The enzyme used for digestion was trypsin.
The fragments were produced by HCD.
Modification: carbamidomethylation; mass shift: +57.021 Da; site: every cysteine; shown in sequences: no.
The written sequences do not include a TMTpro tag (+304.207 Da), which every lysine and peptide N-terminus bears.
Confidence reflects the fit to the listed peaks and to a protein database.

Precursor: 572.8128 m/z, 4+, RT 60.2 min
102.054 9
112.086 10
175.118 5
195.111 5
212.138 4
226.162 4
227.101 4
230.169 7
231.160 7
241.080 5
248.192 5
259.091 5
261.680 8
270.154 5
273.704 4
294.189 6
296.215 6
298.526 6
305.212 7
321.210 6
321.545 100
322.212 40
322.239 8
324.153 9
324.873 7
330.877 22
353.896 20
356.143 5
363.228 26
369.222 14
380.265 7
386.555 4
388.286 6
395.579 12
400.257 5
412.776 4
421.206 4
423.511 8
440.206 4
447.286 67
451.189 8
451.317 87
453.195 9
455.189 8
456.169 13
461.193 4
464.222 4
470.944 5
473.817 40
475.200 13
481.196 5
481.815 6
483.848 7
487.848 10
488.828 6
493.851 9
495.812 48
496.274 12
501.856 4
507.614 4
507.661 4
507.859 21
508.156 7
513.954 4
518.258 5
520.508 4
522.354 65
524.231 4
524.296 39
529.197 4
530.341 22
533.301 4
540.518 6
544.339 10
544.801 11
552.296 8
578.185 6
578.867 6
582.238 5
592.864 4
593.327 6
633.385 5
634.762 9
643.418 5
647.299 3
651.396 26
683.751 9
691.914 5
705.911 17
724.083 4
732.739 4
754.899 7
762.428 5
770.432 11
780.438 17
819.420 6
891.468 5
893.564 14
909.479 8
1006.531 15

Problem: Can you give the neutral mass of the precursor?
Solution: The m/z less the proton mass (1.00728), all multiplied by 4, is 2287.222 Da.

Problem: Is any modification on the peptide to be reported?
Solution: Yes, report phosphorylation on S3.

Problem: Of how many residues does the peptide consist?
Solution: 12 amino acid residues.

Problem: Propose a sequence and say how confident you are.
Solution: SKS(+79.97)PPPPEEEAK, fairly confident; else S(+79.97)KSPPPPEEEAK, doubtful

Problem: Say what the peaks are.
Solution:
451.32: y1 +K
226.16: y1²⁺
522.35: y2 +A
261.68: y2²⁺
651.40: y3 +E
780.44: y4 +E
909.48: y5 +E
1006.53: y6 +P
552.30: y7²⁺ +P
412.78: b2²⁺ +SK
496.27: b3²⁺ +S(+79.97)
544.80: b4²⁺ +P
593.33: b5²⁺ +P
754.90: b8²⁺ +PPE
819.42: b9²⁺ +E
633.39: y3-H2O
762.43: y4-H2O
891.47: y5-H2O
893.56: b3-H3PO4
447.29: b3-H3PO4²⁺
495.81: b4-H3PO4²⁺
544.34: b5-H3PO4²⁺
592.86: b6-H3PO4²⁺
705.91: b8-H3PO4²⁺
770.43: b9-H3PO4²⁺
324.15: internal-PPE
356.14: internal-PEE
421.21: internal-PPPE
453.20: internal-PPEE
518.26: internal-PPPPE
582.24: internal-PPEEE
647.30: internal-PPPPEE
102.05: immonium E
305.21: cleaved tag

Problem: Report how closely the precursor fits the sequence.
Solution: The computed m/z is 572.8143; the error is therefore -2.7 ppm.

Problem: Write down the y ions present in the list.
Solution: y1, y2, y3, y4, y5, y6 and y7.

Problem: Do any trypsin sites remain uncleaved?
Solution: Yes: after K2 (1 in all).

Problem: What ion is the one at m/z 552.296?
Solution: Peak m/z 552.296 -> y7²⁺: the last 7 residues (PPEEEAK), charge 2+.